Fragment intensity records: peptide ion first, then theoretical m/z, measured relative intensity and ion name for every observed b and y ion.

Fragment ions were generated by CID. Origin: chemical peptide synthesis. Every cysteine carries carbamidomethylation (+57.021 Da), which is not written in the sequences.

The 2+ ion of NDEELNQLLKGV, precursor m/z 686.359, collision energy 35
230.077 40 b_2
303.203 310 y_3
359.120 70 b_3
416.287 160 y_4
488.162 70 b_4
529.371 90 y_5
571.824 90 y_10 2+
599.309 180 b_10 2+
601.246 190 b_5
627.820 999 b_11 2+
629.338 30 y_11 2+
657.429 90 y_6
715.289 40 b_6
771.472 200 y_7
843.348 80 b_7
884.556 70 y_8
956.432 140 b_8
1013.599 90 y_9
1069.516 689 b_9
1142.642 60 y_10
1197.611 130 b_10
1254.632 50 b_11

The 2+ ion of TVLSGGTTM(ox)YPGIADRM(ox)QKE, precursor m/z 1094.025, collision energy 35
707.350 416 y_5
822.377 166 y_6
893.415 416 y_7
937.425 166 y_17 2+
993.967 416 y_18 2+
1027.476 166 b_10
1063.520 333 y_9
1160.573 999 y_10
1294.635 83 b_13
1323.636 333 y_11
1470.672 83 y_12
1480.699 166 b_15

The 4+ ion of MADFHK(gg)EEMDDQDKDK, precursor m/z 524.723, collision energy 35
203.085 20 b_2
317.164 10 y_5 2+
318.112 10 b_3
374.677 70 y_6 2+
390.235 10 y_3
487.213 20 b_7 2+
497.711 20 y_8 2+
498.884 20 y_11 3+
505.262 30 y_4
544.570 30 y_12 3+
551.735 10 b_8 2+
593.593 170 y_13 3+
626.754 40 y_10 2+
631.935 569 y_14 3+
650.593 70 b_15 3+
655.615 999 y_15 3+
674.768 30 b_10 2+
732.282 20 b_11 2+
747.822 10 y_11 2+
748.347 20 y_6

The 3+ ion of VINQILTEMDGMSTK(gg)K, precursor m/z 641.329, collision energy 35
213.160 80 b_2
327.203 20 b_3
354.689 10 y_5 2+
383.200 20 y_6 2+
389.251 20 y_2
440.713 10 y_7 2+
455.261 40 b_4
490.298 40 y_3
506.234 50 y_8 2+
568.345 80 b_5
570.755 90 y_9 2+
577.330 160 y_4
621.279 120 y_10 2+
677.821 200 y_11 2+
681.429 60 b_6
708.371 50 y_5
734.363 80 y_12 2+
765.392 90 y_6
782.477 20 b_7
798.392 190 y_13 2+
855.413 999 y_14 2+
880.419 40 y_7
888.437 20 b_15 2+
911.520 90 b_8
1011.460 20 y_8
1214.609 20 b_11
1241.550 10 y_10

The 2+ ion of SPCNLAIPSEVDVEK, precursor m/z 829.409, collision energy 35
459.166 20 b_4
490.251 20 y_4
572.250 100 b_5
589.319 20 y_5
643.287 90 b_6
737.366 20 y_13 2+
756.371 330 b_7
785.893 20 y_14 2+
805.394 10 y_7
902.447 999 y_8
1015.531 200 y_9
1086.568 230 y_10
1168.567 10 b_11
1199.652 30 y_11
1313.695 20 y_12
1382.662 10 b_13